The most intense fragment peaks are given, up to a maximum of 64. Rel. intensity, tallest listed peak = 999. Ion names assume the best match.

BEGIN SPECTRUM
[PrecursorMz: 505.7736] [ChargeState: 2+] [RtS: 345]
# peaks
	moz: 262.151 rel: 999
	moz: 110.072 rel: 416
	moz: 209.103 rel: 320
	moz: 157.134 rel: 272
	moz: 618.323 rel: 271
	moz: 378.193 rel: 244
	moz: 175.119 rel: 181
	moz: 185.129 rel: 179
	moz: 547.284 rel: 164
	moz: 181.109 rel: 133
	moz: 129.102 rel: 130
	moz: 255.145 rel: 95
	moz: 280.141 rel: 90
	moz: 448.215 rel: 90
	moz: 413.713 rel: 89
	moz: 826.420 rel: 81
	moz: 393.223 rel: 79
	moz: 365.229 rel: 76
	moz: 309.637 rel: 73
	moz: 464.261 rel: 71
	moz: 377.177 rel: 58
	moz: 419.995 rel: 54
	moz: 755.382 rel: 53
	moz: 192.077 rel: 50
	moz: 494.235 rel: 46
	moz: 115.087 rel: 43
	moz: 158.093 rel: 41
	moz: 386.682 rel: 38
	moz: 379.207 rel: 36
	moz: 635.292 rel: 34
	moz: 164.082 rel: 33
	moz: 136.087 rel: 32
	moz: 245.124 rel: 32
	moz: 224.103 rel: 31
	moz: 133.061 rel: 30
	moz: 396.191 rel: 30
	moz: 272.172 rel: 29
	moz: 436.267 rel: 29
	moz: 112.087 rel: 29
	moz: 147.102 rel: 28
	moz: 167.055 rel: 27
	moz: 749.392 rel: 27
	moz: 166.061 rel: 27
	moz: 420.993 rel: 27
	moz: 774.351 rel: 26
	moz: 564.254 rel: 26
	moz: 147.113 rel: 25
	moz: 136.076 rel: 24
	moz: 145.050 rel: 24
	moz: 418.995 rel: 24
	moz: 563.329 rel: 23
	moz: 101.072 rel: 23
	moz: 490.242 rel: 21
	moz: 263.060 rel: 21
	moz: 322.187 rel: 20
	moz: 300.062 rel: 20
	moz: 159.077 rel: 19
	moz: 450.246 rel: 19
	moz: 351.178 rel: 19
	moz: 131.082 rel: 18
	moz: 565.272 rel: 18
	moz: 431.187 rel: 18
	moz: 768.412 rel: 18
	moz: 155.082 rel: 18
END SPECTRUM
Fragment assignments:
mz,ion
110.07,immonium H
112.09,immonium R-NH3
157.13,a2
158.09,y1-NH3
175.12,y1
181.11,internal AH-CO
185.13,b2
209.10,internal AH
245.12,y2-NH3
262.15,y2
280.14,internal AHA
322.19,internal IAH
365.23,a4
377.18,y3
378.19,y7 2+
379.21,internal AHAV
393.22,b4
413.71,y8 2+
431.19,y4-NH3
436.27,a5
448.22,y4
464.26,b5
547.28,y5
563.33,b6
618.32,y6
749.39,b8
755.38,y7
826.42,y8
Leading candidate: AIAHAVAN[Deamidated]SR
P(correct): 0.99
Other possibilities: none found
Mods: deamidation on N8
Formula: C42H71N15O14
Intensity explained: 77%
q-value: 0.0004
Observed mass: 1009.533 Da
Order taken from the database: A1-I2

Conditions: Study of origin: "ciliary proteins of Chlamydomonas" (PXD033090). The sample is from Chlamydomonas reinhardtii. Sample conditions: strain: 21gr (CC-1690, mt+); genotype: wild type; material: cilia. The digesting enzyme was trypsin. Instrument: Q Exactive HF; fragmentation: HCD.